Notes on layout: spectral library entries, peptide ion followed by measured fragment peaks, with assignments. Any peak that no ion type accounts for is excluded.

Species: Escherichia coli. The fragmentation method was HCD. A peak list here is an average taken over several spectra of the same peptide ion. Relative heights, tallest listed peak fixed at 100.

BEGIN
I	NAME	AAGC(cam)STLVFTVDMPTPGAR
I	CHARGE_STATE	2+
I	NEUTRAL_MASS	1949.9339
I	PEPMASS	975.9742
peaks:
143.081;7 <b2+>,
175.119;15 <y1+>,
197.129;5 <int(TL-H2O)>,
200.103;5 <b3+>,
215.139;6 <int(TL)>,
218.059;5 <int(GC(cam))>,
289.096;6 <int(AGC(cam))>,
332.138;6 <a4+>,
360.133;12 <b4+>,
383.203;9 <y4-NH3+>,
400.230;23 <y4+>,
501.276;3 <y5+>,
530.202;7 <b6-H2O+>,
548.213;4 <b6+>,
581.306;4 <y6-NH3+>,
598.331;35 <y6+>,
633.304;6 <a7+>,
643.286;11 <b7-H2O+>,
661.296;8 <b7+>,
729.371;72 <y7+>,
732.370;3 <a8+>,
742.354;6 <b8-H2O+>,
760.365;6 <b8+>,
844.397;30 <y8+>,
943.466;20 <y9+>,
1044.514;44 <y10+>,
1173.571;4 <y11-H2O+>,
1191.582;100 <y11+>,
1290.650;57 <y12+>,
1403.735;21 <y13+>,
1504.781;11 <y14+>,
1591.813;11 <y15+>
END
Confidence: very strong, 99%

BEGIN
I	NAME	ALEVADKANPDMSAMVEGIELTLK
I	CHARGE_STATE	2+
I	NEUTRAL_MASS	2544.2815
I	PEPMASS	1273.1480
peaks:
185.129;21 <b2+>,
244.130;6 <int(DK)>,
260.198;11 <y2+>,
314.172;43 <b3+>,
361.246;20 <y3+>,
414.240;8 <int(VADK)>,
415.183;6 <int(EVAD)>,
456.280;5 <a5+>,
474.330;19 <y4+>,
484.279;16 <b5+>,
599.307;21 <b6+>,
603.373;24 <y5+>,
698.333;8 <b14-H2O++>,
727.401;14 <b7+>,
728.394;5 <b7+ iso1>,
772.860;4 <b15++>,
773.481;29 <y7+>,
780.427;25 <b8-H2O+>,
798.438;57 <b8+>,
884.492;11 <a9+>,
895.458;7 <b9-NH3+>,
902.523;23 <y8+>,
912.481;79 <b9+>,
915.425;5 <b18++>,
974.002;19 <y18++>,
1001.596;13 <y9+>,
1067.033;8 <y20++>,
1116.569;9 <y21++>,
1124.561;15 <b11+>,
1132.640;11 <y10+>,
1181.090;4 <y22++>,
1203.670;11 <y11+>,
1255.609;13 <b12+>,
1264.156;11 <prec-H2O++>,
1264.646;23 <prec-NH3++>,
1290.702;18 <y12+>,
1342.633;5 <b13+>,
1413.671;7 <b14+>,
1421.740;22 <y13+>,
1536.770;7 <y14+>,
1544.713;8 <b15+>,
1615.804;6 <y15-H2O+>,
1633.822;100 <y15+>,
1643.781;10 <b16+>,
1730.848;5 <y16-NH3+>,
1747.868;42 <y16+>,
1772.829;10 <b17+>,
1818.909;36 <y17+>,
1942.936;6 <b19+>,
1947.004;6 <y18+>,
2062.031;8 <y19+>,
2071.976;5 <b20+>,
2133.067;7 <y20+>
END
Confidence: very strong, 99%

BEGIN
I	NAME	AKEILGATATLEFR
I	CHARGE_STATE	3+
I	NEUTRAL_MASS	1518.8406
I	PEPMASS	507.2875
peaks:
120.082;100 <imm. F>,
158.093;11 <y1-NH3+>,
175.120;51 <y1+>,
183.114;10 <b2-NH3+>,
200.140;23 <b2+>,
322.189;54 <y2+>,
329.184;10 <b3+>,
442.271;13 <b4+>,
451.232;53 <y3+>,
564.317;50 <y4+>,
612.376;11 <b6+>,
665.365;78 <y5+>,
683.407;15 <b7+>,
718.390;17 <y6-H2O+>,
736.400;32 <y6+>,
766.447;12 <b8-H2O+>,
784.462;11 <b8+>,
819.443;13 <y7-H2O+>,
837.453;12 <y7+>,
947.500;17 <y9-H2O+>
END
Confidence: very strong, 99%

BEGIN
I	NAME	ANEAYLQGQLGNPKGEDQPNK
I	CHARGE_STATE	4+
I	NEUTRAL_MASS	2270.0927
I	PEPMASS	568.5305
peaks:
169.061;71 <b2-NH3+>,
207.113;26 <int(AY-CO)>,
226.119;23 <int(QP)>,
226.155;63 <int(PK)>,
235.107;25 <int(AY)>,
261.157;36 <y2+>,
285.156;28 <int(LGN)>,
297.119;64 <b3-H2O+>,
298.102;31 <b3-NH3+>,
315.130;66 <b3+>,
341.145;41 <int(DQP)>,
341.182;26 <y3-NH3+>,
356.192;32 <int(GQLG)>,
358.208;100 <y3+>,
369.140;71 <b4-NH3+>,
386.166;46 <b4+>,
468.256;37 <y4-H2O+>,
469.240;92 <y4-NH3+>,
486.266;36 <y4+>,
506.755;30 <y9++>,
521.234;39 <a5+>,
527.245;23 <int(PKGED)>,
532.204;36 <b5-NH3+>,
549.229;57 <b5+>,
592.288;37 <y11++>,
648.829;34 <y12++>,
662.316;30 <b6+>,
741.369;50 <y14++>,
787.356;60 <y7+>,
796.401;46 <y15-H2O++>,
796.884;26 <y15-NH3++>,
1012.504;56 <y9+>
END
Confidence: very strong, 99%